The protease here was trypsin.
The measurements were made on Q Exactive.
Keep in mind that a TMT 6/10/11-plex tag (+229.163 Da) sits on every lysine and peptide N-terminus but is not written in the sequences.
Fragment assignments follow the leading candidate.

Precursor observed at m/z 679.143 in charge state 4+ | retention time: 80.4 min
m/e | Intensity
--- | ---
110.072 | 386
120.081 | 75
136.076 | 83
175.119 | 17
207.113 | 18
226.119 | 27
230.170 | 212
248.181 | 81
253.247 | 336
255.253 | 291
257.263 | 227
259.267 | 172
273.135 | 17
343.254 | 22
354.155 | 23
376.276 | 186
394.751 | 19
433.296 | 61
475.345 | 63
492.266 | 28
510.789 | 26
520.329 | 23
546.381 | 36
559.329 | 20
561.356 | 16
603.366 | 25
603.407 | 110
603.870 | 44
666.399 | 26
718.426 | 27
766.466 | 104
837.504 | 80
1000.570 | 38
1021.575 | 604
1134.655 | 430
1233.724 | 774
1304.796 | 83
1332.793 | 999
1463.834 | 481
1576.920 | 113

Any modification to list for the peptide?
No, there is none to report.

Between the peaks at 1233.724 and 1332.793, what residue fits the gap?
It works out to 99.069, which fits valine (V) (residue mass 99.068).

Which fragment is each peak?
376.276  y1
475.345  y2
546.381  y3
603.407  y4
766.466  y5
837.504  y6
1000.570  y7
492.266  b2
1021.575  b5
1134.655  b6
1233.724  b7
1332.793  b8
1463.834  b9
1576.920  b10
1304.796  a8
110.072  imm. H
120.081  imm. F
136.076  imm. Y
230.170  cleaved tag

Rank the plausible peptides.
- FDKGDIVVMLHYAYGAVK, probability 99%